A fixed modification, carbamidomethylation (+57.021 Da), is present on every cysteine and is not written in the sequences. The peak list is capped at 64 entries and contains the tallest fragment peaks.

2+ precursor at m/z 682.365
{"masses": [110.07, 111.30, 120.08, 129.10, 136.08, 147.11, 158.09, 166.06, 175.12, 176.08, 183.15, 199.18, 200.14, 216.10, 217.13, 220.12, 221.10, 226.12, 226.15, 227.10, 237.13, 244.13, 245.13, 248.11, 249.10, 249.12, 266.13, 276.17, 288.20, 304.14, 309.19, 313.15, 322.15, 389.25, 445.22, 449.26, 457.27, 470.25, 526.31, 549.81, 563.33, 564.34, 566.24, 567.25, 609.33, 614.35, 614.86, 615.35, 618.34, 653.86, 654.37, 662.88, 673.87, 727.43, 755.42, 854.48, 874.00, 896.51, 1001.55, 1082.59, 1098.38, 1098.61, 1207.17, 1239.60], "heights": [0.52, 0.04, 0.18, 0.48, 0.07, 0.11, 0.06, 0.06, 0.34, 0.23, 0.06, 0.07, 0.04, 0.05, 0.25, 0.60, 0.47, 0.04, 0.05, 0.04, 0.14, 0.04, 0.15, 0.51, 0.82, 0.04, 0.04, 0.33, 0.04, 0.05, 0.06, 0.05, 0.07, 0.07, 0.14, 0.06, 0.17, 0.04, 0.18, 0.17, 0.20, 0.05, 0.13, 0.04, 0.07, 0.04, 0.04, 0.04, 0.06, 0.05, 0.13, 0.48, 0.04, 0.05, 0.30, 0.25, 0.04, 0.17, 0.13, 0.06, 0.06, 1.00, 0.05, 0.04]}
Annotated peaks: 110.07 imm. H, 120.08 imm. F, 158.09 y1-17, 175.12 y1, 217.13 int. PF-28, 245.13 int. PF, 248.11 b2-18, 249.10 b2-17, 266.13 b2, 276.17 y2, 389.25 y3, 526.31 y4, 549.81 y9^2, 609.33 y10-18^2, 618.34 y10^2, 654.37 y5, 755.42 y6, 854.48 y7, 1001.55 y8, 1098.61 y9
Ranked matches:
1. QHPFVTQHLTR (confidence 0.99)
Modifications: none | Formula: C61H94N20O16 | Backbone bonds with an ion: 10 of 10 | Neutral mass: 1362.715 Da | Residues the ladder does not order: none

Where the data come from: The sample originates from Homo sapiens. Fragmentation type: HCD.